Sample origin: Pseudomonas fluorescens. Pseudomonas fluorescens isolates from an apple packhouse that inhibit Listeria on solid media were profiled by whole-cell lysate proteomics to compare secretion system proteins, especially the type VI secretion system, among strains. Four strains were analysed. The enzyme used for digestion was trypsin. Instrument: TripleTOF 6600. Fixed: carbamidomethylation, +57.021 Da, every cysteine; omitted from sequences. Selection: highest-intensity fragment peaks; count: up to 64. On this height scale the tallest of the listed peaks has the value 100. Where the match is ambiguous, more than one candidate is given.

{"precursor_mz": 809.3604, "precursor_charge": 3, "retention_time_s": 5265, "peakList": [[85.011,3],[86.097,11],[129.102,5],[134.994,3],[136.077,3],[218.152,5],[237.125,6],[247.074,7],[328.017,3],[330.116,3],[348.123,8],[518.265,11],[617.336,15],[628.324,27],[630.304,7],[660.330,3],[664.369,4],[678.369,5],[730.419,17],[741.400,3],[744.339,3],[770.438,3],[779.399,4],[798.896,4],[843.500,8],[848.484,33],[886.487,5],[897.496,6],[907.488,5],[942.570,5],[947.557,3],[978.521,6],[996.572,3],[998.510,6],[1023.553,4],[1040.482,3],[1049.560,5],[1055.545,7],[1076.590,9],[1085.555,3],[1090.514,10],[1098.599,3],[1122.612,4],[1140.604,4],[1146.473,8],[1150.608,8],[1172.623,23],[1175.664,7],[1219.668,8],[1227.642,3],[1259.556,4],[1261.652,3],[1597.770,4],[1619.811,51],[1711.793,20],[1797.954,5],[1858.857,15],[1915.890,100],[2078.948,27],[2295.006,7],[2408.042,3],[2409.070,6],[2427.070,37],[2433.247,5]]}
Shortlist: {"MDTYGFDSCAQTAAKDFLADAK": "high"}
PTMs: only the fixed ones
Molecular formula: C104H156N26O37S2
Theoretical neutral mass: 2425.0566 Da
Error: +1.1 ppm
Explained intensity: 41%
Backbone bonds with an ion: 14 of 21
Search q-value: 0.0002
Protein's organism: Pseudomonas fluorescens
Stretches of unproven order: S8-Q11, F17-D20, A21-K22
Annotated peaks: [(218.15, "y2"), (664.37, "y6"), (779.40, "y7"), (907.49, "y8"), (978.52, "y9"), (1049.56, "y10"), (1150.61, "y11"), (798.90, "y15++"), (1711.79, "y16"), (1858.86, "y17"), (1915.89, "y18"), (2078.95, "y19"), (1090.51, "y20++"), (2295.01, "y21"), (247.07, "b2"), (348.12, "b3"), (129.10, "y1-H2O"), (1261.65, "y12-NH3"), (330.12, "b3-H2O"), (86.10, "immonium L/I"), (136.08, "immonium Y")]